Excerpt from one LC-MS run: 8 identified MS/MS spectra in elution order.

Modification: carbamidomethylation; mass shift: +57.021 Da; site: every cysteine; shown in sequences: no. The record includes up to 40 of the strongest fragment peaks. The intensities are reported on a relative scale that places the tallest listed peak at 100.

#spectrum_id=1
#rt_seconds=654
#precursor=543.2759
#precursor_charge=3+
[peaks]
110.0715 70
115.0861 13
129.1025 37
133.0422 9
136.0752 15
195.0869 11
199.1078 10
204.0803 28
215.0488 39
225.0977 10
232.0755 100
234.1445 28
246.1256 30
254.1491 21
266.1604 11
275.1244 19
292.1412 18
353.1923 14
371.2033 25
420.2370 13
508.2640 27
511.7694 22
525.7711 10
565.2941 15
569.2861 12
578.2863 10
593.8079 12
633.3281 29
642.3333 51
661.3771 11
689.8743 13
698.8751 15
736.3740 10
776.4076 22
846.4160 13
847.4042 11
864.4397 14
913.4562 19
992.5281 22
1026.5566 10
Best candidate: ACLPGHKQLDHHSK
How sure: almost certain, 99%
Competing matches: n/a
Theoretical neutral mass: 1626.8049 Da; Error: +0.6 ppm; Neutral mass: 1626.806 Da
Ion assignments:
234.1445 → y2
371.2033 → y3
508.2640 → y4
736.3740 → y6
864.4397 → y7
992.5281 → y8
565.2941 → y9++
593.8079 → y10++
642.3333 → y11++
698.8751 → y12++
232.0755 → b2
129.1025 → y1-H2O
353.1923 → y3-H2O
846.4160 → y7-H2O
847.4042 → y7-NH3
633.3281 → y11-H2O++
689.8743 → y12-H2O++
204.0803 → a2
195.0869 → int GH
225.0977 → int HS
266.1604 → int HK
275.1244 → int HH
292.1412 → int PGH
420.2370 → int PGHK
661.3771 → int PGHKQL
110.0715 → Imm-H
133.0422 → Imm-C(cam)

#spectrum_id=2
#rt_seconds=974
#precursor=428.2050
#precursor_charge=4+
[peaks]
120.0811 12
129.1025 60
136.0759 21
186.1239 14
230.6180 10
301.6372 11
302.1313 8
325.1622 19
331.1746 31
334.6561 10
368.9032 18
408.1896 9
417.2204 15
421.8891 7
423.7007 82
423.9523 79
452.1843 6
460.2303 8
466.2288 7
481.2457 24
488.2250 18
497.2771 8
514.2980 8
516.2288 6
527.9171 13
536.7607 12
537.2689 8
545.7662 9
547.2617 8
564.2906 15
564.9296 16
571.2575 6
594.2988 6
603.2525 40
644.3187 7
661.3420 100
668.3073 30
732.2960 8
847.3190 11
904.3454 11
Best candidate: QGRYDEDGKPFNQR
How sure: highly likely, 90%
Competing matches: n/a
Theoretical neutral mass: 1708.7917 Da; Error: -0.5 ppm; Neutral mass: 1708.791 Da
Ion assignments:
417.2204 → y3
564.2906 → y4
661.3420 → y5
331.1746 → y5++
481.2457 → y8++
545.7662 → y9++
527.9171 → y13+++
547.2617 → y4-NH3
644.3187 → y5-NH3
536.7607 → y9-H2O++
325.1622 → b3-NH3
488.2250 → b4-NH3
603.2525 → b5-NH3
301.6372 → b5-H2O++
302.1313 → b5-NH3++
732.2960 → b6-NH3
847.3190 → b7-NH3
904.3454 → b8-NH3
452.1843 → b8-H2O++
516.2288 → b9-H2O++
423.7007 → precursor-H2O++++
423.9523 → precursor-NH3++++
186.1239 → int GK
120.0811 → Imm-F
136.0759 → Imm-Y

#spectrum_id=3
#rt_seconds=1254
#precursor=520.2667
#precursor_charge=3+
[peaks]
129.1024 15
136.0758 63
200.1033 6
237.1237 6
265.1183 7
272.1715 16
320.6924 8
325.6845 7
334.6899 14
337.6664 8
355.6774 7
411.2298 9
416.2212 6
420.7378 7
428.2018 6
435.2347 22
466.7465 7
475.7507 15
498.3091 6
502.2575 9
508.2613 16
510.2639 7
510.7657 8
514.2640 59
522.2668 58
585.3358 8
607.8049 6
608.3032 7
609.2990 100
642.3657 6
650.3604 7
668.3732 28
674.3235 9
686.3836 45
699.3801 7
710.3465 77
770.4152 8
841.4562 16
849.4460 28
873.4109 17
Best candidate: AGLKQSTYTSSYPR
How sure: almost certain, 99%
Competing matches: n/a
Theoretical neutral mass: 1557.7787 Da; Error: -0.3 ppm; Neutral mass: 1557.778 Da
Ion assignments:
272.1715 → y2
435.2347 → y3
522.2668 → y4
609.2990 → y5
710.3465 → y6
355.6774 → y6++
873.4109 → y7
585.3358 → b6
686.3836 → b7
849.4460 → b8
475.7507 → b9++
428.2018 → y7-H2O++
668.3732 → b7-H2O
334.6899 → b7-H2O++
416.2212 → b8-H2O++
466.7465 → b9-H2O++
510.2639 → b10-H2O++
514.2640 → precursor-H2O+++
237.1237 → int TY-CO
265.1183 → int TY
136.0758 → Imm-Y
510.7657 → b10-H2O++ isotope

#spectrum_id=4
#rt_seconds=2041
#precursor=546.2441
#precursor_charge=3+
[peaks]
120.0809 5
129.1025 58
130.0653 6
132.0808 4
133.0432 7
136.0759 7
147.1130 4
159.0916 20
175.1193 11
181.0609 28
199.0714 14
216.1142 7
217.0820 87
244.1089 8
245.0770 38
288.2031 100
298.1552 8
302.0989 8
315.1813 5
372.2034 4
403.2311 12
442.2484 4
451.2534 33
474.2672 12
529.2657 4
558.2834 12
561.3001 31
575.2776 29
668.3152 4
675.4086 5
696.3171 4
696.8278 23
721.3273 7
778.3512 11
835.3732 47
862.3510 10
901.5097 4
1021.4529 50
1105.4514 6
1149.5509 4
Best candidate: DEGWKWGGCSADIR
How sure: almost certain, 99%
Competing matches: n/a
Theoretical neutral mass: 1635.7100 Da; Error: +0.3 ppm; Neutral mass: 1635.710 Da
Ion assignments:
175.1193 → y1
288.2031 → y2
403.2311 → y3
474.2672 → y4
561.3001 → y5
721.3273 → y6
778.3512 → y7
835.3732 → y8
1021.4529 → y9
1149.5509 → y10
575.2776 → y10++
668.3152 → y11++
696.8278 → y12++
245.0770 → b2
302.0989 → b3
217.0820 → a2
216.1142 → int GW-CO
244.1089 → int GW
315.1813 → int WK
372.2034 → int GWK
558.2834 → int GWKW
133.0432 → Imm-C(cam)
159.0916 → Imm-W

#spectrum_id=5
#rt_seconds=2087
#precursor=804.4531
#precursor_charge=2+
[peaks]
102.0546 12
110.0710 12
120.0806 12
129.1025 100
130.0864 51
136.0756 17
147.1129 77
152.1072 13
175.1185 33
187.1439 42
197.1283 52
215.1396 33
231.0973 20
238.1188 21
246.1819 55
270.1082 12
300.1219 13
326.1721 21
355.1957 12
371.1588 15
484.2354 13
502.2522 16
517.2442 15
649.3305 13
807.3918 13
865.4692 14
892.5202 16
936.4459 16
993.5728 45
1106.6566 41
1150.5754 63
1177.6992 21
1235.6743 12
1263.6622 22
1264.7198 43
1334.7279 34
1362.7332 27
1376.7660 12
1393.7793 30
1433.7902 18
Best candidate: LTESAITYRDIVVK
How sure: almost certain, 99%
Competing matches: n/a
Theoretical neutral mass: 1606.8930 Da; Error: -0.9 ppm; Neutral mass: 1606.892 Da
Ion assignments:
147.1129 → y1
246.1819 → y2
892.5202 → y7
993.5728 → y8
1106.6566 → y9
1177.6992 → y10
1264.7198 → y11
1393.7793 → y12
215.1396 → b2
502.2522 → b5
1150.5754 → b10
1263.6622 → b11
1362.7332 → b12
129.1025 → y1-H2O
130.0864 → y1-NH3
197.1283 → b2-H2O
326.1721 → b3-H2O
484.2354 → b5-H2O
187.1439 → a2
1235.6743 → a11
1334.7279 → a12
231.0973 → int TE
102.0546 → Imm-E
136.0756 → Imm-Y

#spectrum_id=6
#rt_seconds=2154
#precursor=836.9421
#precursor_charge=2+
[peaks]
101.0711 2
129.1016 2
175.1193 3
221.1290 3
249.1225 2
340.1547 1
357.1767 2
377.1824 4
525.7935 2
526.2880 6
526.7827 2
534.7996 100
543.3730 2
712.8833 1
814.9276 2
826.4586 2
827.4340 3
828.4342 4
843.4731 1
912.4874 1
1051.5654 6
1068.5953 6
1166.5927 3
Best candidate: TFQIDPQNGEVRLR
How sure: highly likely, 90%
Competing matches: n/a
Theoretical neutral mass: 1671.8693 Da; Error: +0.2 ppm; Neutral mass: 1671.870 Da
Ion assignments:
175.1193 → y1
543.3730 → y4
843.4731 → y7
1068.5953 → y9
534.7996 → y9++
712.8833 → y12++
249.1225 → b2
377.1824 → b3
826.4586 → y7-NH3
1051.5654 → y9-NH3
525.7935 → y9-H2O++
526.2880 → y9-NH3++
1166.5927 → y10-NH3
221.1290 → a2
828.4342 → precursor-NH3++
357.1767 → int QID
101.0711 → Imm-Q

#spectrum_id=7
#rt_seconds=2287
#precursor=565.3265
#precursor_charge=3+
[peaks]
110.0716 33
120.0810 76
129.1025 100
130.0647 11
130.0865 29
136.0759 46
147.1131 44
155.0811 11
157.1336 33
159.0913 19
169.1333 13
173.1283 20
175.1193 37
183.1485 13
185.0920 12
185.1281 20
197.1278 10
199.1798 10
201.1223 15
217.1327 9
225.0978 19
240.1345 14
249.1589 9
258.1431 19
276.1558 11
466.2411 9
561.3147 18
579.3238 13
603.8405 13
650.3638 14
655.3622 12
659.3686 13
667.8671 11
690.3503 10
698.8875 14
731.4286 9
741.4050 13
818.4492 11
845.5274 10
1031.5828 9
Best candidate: LAISHQLIKEWVEK
How sure: almost certain, 99%
Competing matches: n/a
Theoretical neutral mass: 1692.9563 Da; Error: +0.8 ppm; Neutral mass: 1692.958 Da
Ion assignments:
147.1131 → y1
276.1558 → y2
690.3503 → y5
818.4492 → y6
655.3622 → y10++
698.8875 → y11++
185.1281 → b2
650.3638 → b6
129.1025 → y1-H2O
130.0865 → y1-NH3
258.1431 → y2-H2O
157.1336 → a2
466.2411 → int ISHQ
110.0716 → Imm-H
159.0913 → Imm-W

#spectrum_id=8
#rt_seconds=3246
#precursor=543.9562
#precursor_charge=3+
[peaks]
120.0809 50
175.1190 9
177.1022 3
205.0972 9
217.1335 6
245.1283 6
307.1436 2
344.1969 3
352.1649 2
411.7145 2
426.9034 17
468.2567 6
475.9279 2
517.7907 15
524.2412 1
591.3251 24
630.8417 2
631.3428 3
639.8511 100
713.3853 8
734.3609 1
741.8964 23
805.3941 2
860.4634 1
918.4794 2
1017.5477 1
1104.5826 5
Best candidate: FGFPFVLAARFSDR
How sure: almost certain, 99%
Competing matches: n/a
Theoretical neutral mass: 1628.8463 Da; Error: +0.3 ppm; Neutral mass: 1628.847 Da
Ion assignments:
175.1190 → y1
524.2412 → y4
411.7145 → y7++
468.2567 → y8++
517.7907 → y9++
591.3251 → y10++
639.8511 → y11++
426.9034 → y11+++
713.3853 → y12++
475.9279 → y12+++
741.8964 → y13++
205.0972 → b2
352.1649 → b3
734.3609 → y6-NH3
805.3941 → y7-NH3
918.4794 → y8-NH3
1017.5477 → y9-NH3
630.8417 → y11-H2O++
631.3428 → y11-NH3++
177.1022 → a2
217.1335 → int FP-CO
245.1283 → int FP
344.1969 → int PFV
120.0809 → Imm-F

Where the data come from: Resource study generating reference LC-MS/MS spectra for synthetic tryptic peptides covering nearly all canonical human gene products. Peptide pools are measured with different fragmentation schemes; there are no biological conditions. Sample conditions: run type: standard. Fragment ions were generated by HCD. No biological sample was used; the peptides were synthesised.